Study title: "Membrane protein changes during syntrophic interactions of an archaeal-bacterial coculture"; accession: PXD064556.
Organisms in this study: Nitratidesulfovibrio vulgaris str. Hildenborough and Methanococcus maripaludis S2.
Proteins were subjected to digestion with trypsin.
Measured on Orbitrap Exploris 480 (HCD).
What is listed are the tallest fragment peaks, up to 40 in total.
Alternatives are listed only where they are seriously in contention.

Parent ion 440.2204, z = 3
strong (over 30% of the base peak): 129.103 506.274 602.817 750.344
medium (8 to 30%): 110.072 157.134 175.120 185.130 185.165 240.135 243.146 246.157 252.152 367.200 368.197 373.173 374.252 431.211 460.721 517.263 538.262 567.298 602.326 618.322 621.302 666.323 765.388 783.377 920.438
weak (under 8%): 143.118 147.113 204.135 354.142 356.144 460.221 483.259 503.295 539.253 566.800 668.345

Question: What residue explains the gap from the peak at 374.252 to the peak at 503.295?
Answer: Delta = 129.043; match: glutamate (E) (residue mass 129.043).

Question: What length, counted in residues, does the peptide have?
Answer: Its length is 11 residues.

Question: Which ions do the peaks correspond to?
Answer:
ion	m/z
Imm-H	110.072
y1	175.120
y4-H2O^2	243.146
y2	246.157
y4^2	252.152
b3	354.142
y9^3	368.197
y3	374.252
y8^2	483.259
y4	503.295
y5	618.322

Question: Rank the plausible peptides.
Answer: DTHFTVDEKAR
Match confidence: 99%